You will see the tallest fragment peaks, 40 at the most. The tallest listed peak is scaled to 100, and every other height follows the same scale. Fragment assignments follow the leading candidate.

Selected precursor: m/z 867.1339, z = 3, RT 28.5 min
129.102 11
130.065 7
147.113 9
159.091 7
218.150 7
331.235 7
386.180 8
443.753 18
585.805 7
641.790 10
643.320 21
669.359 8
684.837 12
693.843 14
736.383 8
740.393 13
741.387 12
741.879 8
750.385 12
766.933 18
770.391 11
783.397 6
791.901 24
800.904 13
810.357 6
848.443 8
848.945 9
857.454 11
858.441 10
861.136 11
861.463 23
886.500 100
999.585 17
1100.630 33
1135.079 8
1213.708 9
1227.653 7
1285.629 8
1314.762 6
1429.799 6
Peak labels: y1 +K 147.11, y2 +A 218.15, y3 +L 331.24, y8 886.50, y8 2+ 443.75, y9 +L 999.59, y10 +T 1100.63, y11 +L 1213.71, y12 +T 1314.76, y13 +D 1429.80, b3 +RND 386.18, b6 +KQQ 770.39, b9 2+ +WTL 585.81, b10 +D 1285.63, b10 2+ 643.32, b11 2+ +T 693.84, b12 2+ +L 750.39, b13 2+ +T 800.90, b14 2+ +L 857.45, b19 2+ 1135.08, y1-H2O 129.10, b11-H2O 2+ 684.84, b13-H2O 2+ 791.90, b14-H2O 2+ 848.44, b14-NH3 2+ 848.95, prec-H2O 3+ 861.14, prec-NH3 3+ 861.46, PSKQDL internal 669.36, imm W 159.09
Suggested sequence: RNDKQQWTLDTLTLPSKQDLAK
How sure: very high
Other possibilities: nothing close
Molecular formula: C113H187N33O37; Calculated mass: 2598.3766 Da; Error: +1.3 ppm; Protein match: OmpA/MotB domain protein (Amuc_0682, B2UPY4); Protein positions: 165-186; Measured neutral mass: 2598.380 Da

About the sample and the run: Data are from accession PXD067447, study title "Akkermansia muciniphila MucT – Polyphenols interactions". The material is from Akkermansia muciniphila ATCC BAA-835. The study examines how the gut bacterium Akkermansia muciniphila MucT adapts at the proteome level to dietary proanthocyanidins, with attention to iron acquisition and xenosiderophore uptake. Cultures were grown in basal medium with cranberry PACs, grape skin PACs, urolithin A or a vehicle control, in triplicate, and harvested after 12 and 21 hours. The enzyme used for digestion was trypsin. Mass spectrometer Orbitrap Exploris 480, fragmentation HCD.